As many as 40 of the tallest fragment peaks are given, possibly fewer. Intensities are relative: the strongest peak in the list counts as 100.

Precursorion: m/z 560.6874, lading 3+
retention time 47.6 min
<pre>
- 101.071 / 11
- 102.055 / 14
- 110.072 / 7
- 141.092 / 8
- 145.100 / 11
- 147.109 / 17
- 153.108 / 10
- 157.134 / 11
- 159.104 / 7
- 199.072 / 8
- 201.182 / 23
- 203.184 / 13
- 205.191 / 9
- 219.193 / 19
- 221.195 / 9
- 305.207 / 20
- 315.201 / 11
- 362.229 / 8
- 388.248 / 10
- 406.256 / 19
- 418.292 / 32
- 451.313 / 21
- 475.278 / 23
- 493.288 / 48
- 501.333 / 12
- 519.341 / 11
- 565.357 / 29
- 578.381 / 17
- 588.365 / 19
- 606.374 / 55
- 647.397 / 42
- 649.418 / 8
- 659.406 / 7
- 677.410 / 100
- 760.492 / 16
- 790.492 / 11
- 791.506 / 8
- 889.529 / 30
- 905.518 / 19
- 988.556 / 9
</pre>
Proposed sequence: (itraq8)-LTQLELINK(itraq8) (prob. 99%)
PTMs: an iTRAQ 8-plex tag on the N-terminus and an iTRAQ 8-plex tag on K9; Elemental formula: C62[13C]14H134N18[15N]2O21; Mass error: -2.3 ppm; Backbone bonds with an ion: 7 of 8; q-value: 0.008; Observed mass: 1679.040 Da
What each peak is:
647.397: b3
418.292: b1
889.529: b5
565.357: y2
451.313: y1
760.492: b4
102.055: imm(E)
501.333: b2-H2O
519.341: b2
101.071: imm(Q)

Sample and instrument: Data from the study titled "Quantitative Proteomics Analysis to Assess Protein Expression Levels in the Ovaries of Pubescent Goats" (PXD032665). Sample species: Capra hircus. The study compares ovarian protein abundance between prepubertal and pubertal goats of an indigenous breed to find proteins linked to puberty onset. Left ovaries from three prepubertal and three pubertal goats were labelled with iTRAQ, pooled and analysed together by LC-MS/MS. Conditions of this sample: strain: Anhui white goat; material: ovary; itraq mix: prepubertal and pubertal ovaries. Digestion protease: trypsin. The mass spectrometer used for acquisition was Q Exactive HF.